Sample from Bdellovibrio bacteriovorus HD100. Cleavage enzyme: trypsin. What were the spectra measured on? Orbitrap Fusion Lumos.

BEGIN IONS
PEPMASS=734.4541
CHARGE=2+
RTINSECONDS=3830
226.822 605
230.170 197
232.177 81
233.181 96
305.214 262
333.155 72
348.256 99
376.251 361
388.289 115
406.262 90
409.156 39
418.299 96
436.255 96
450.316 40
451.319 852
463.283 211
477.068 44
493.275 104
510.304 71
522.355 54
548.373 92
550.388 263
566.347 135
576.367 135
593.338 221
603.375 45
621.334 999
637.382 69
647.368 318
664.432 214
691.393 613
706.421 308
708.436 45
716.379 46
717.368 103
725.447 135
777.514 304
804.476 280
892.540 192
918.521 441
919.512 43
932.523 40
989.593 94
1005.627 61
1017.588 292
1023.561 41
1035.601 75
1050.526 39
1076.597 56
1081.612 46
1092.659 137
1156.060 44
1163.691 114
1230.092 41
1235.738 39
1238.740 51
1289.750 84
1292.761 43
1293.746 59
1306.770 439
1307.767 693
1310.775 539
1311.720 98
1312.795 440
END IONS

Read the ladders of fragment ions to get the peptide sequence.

The precursor, m/z 734.4541 with charge state 2+, has neutral mass 1466.894 Da.

y ladder (C-terminus first), start = water + proton (19.018):
y1 451.319: +432.301 = K(+304.21)
y2 550.388: +99.069 = V
y3 664.432: +114.044 = N
y4 777.514: +113.082 = L/I
y5 892.540: +115.026 = D
y6 1005.627: +113.087 = L/I
y7 1092.659: +87.032 = S
Gap from the last y ion to MH+: 375.24 = A with the terminal +304.21

b ladder (N-terminus first), start = proton (1.007):
b1 376.251: +375.244 = A with the terminal +304.21
b2 463.283: +87.032 = S
b3 576.367: +113.084 = L/I
b4 691.393: +115.026 = D
b5 804.476: +113.083 = L/I
b6 918.521: +114.045 = N
b7 1017.588: +99.067 = V
(MH+ - H2O) less the final b ion: 432.30 = K(+304.21)

This spectrum was matched to [+304.2071]-ASIDLNVK[+304.2071], which has a computed mass of 1466.895 Da. The ladders do not distinguish L from I.

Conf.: 99%
Matched peaks:
tag ion	305.214
a1	348.256
b1	376.251
y1	451.319
b2	463.283
a3	548.373
y2	550.388
b3	576.367
y3	664.432
b4	691.393
p-H2O^2	725.447
y4	777.514
b5	804.476
y5	892.540
b6	918.521
a7	989.593
y6	1005.627
b7	1017.588
y7	1092.659